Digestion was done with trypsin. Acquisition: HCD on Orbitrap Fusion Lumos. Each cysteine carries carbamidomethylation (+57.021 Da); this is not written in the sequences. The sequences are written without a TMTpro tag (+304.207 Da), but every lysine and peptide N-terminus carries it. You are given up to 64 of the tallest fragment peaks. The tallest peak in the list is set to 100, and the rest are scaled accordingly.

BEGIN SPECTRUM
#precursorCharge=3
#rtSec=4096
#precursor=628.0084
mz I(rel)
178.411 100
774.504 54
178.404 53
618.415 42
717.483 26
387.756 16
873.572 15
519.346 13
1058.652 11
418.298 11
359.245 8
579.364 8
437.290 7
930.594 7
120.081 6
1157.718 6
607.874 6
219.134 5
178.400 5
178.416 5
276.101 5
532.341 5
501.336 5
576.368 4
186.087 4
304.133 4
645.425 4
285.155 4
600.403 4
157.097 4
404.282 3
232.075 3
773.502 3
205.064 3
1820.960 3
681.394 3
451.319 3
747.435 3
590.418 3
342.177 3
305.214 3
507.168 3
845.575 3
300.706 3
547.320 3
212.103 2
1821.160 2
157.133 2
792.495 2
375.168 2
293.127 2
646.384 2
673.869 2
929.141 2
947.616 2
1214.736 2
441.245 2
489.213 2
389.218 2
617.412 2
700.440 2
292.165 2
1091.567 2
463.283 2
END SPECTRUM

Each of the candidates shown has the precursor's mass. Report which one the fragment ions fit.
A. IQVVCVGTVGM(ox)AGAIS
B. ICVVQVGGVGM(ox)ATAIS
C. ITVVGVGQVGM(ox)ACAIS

Answer: C
b and y ion matches: 3 for A, 2 for B and 11 for C.

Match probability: 99%
Peaks accounted for:
mz,ion
219.134,y2
418.298,b1
519.346,b2
618.415,b3
717.483,b4
774.504,b5
873.572,b6
930.594,b7
1058.652,b8
1157.718,b9
1214.736,b10
501.336,b2-H2O
600.403,b3-H2O
590.418,a3
845.575,a6
276.101,int. GM(ox)A
285.155,int. VGQ
304.133,int. VGM(ox)
342.177,int. GVGQ
375.168,int. VGM(ox)A
305.214,cleaved tag